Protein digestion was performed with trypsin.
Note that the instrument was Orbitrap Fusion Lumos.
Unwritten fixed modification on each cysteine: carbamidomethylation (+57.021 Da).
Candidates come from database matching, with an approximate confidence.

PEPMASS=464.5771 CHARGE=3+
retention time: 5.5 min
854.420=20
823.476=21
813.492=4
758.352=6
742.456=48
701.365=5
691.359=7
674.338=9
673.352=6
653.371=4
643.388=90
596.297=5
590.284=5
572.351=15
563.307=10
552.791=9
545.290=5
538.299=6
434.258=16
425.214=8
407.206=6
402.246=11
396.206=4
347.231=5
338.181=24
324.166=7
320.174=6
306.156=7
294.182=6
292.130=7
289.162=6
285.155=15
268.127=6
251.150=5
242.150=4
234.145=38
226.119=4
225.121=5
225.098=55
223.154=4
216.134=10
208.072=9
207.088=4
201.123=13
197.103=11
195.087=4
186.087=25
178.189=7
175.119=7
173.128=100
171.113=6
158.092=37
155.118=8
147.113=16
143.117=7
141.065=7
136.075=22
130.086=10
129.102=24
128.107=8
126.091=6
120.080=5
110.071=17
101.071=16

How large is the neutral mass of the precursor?
With 1.00728 as the proton mass, (m/z − 1.00728) × 3 = 1390.709 Da.

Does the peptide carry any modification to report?
Negative.

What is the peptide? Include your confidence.
TVSHLYQESISK - high, 99%

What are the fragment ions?
173.128 a2, 234.145 y2, 338.181 SHL internal, 129.102 y1-H2O, 136.075 imm(Y), 854.420 y7, 110.071 imm(H), 147.113 y1, 101.071 imm(Q), 434.258 y4, 201.123 b2, 216.134 y2-H2O, 563.307 y5, 130.086 y1-NH3, 552.791 y9^2, 674.338 y6-NH3, 425.214 b4, 691.359 y6, 324.166 VSH internal, 306.156 VSH-H2O internal, 538.299 b5, 320.174 SHL-H2O internal, 407.206 b4-H2O, 673.352 y6-H2O, 545.290 y5-H2O, 596.297 y10^2, 701.365 b6, 347.231 y3

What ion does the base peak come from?
The m/z 173.128 peak is a2, meaning the first 2 residues (TV), charge 1+, minus CO.

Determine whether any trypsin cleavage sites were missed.
There are none.

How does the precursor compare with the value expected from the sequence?
That is an error of +0.2 ppm, since the calculated m/z is 464.5770.

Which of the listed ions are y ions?
y1, y2, y3, y4, y5, y6, y7, y9 and y10.